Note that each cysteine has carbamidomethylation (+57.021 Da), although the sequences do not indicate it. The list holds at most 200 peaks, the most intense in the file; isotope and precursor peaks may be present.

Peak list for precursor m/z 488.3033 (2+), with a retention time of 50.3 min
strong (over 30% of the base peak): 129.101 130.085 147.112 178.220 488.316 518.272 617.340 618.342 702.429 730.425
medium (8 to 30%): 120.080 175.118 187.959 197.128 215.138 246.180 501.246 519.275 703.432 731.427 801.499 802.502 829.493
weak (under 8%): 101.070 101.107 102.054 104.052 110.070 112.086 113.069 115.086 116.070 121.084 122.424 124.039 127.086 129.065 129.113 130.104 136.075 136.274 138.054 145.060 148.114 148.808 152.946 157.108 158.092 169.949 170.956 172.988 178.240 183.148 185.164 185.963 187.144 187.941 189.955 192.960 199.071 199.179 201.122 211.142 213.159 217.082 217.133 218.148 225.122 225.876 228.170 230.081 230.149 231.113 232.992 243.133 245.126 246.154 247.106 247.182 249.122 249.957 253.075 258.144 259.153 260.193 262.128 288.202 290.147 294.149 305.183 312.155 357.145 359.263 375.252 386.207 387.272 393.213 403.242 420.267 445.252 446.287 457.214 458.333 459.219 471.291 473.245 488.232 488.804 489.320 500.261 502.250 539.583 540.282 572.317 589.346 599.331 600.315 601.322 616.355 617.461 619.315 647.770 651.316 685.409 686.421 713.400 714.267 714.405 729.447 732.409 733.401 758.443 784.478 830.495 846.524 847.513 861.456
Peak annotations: 147.112 is y1 | 246.180 is y2 | 359.263 is y3 | 458.333 is y4 | 403.242 is b3 | 518.272 is b4 | 617.340 is b5 | 730.425 is b6 | 829.493 is b7 | 129.101 is y1-H2O | 130.085 is y1-NH3 | 228.170 is y2-H2O | 500.261 is b4-H2O | 501.246 is b4-NH3 | 599.331 is b5-H2O | 600.315 is b5-NH3 | 713.400 is b6-NH3 | 129.113 is a1 | 375.252 is a3 | 589.346 is a5 | 702.429 is a6 | 801.499 is a7 | 185.164 is internal VL-CO | 213.159 is internal VL | 101.107 is imm(K) | 112.086 is imm(R-NH3) | 120.080 is imm(F) | 121.084 is imm(F) isotope | 130.104 is y1-H2O isotope | 148.114 is y1 isotope | 247.182 is y2 isotope | 502.250 is b4-NH3 isotope | 519.275 is b4 isotope | 601.322 is b5-NH3 isotope | 618.342 is b5 isotope | 703.432 is a6 isotope | 714.405 is b6-NH3 isotope | 731.427 is b6 isotope | 802.502 is a7 isotope | 830.495 is b7 isotope
Top candidate: RFVDVLVK (very high, 99%)
Calculated monoisotopic mass: 974.5913 Da | Intensity explained: 67% | Bond coverage: 5 of 7 | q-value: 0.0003 | Neutral mass: 974.592 Da | Residues whose order the peaks leave open: R1-V3

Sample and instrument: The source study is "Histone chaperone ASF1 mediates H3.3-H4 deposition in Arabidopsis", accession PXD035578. Source organism: Arabidopsis thaliana. Experimental condition: strain: Col-0; method: IP-MS, 140 min gradient, Orbitrap. enzyme=trypsin. MS2 fragmentation method: HCD.